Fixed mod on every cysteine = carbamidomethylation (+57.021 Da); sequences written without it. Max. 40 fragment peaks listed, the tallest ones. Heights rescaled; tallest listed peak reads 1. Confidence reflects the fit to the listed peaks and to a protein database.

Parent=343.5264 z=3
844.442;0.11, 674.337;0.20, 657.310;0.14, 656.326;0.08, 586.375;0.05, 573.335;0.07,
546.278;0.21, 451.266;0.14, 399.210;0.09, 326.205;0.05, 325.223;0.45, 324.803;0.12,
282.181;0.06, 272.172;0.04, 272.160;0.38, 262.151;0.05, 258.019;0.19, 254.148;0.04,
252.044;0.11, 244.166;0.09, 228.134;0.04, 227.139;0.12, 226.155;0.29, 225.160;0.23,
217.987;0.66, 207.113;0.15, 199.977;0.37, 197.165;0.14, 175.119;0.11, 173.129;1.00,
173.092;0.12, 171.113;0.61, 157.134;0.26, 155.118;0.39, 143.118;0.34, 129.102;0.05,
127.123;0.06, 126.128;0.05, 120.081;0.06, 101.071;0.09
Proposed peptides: {"ALGLQFHSR": "99%"}
Mods: none | Precursor error: +1.0 ppm | Matched intensity: 18% | Species: Homo sapiens | Stretches of unproven order: A1-L2, G3-L4
Identified fragments: Imm-Q = 101.071, Imm-F = 120.081, a2 = 157.134, y1 = 175.119, y2 = 262.151, y3 = 399.210, y4 = 546.278, y5-H2O = 656.326, y5-NH3 = 657.310, y5 = 674.337, y7 = 844.442

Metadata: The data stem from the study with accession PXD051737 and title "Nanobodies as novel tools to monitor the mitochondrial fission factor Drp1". Sample organism: Homo sapiens. Sample conditions: strain: HEK293; material: cell lysate pull-down (bound fraction); extract: nanotrap immunoprecipitation. The enzyme used for digestion was trypsin. The peptides were measured on Q Exactive HF. The software merged each recognised isotope cluster into one peak at charge 1.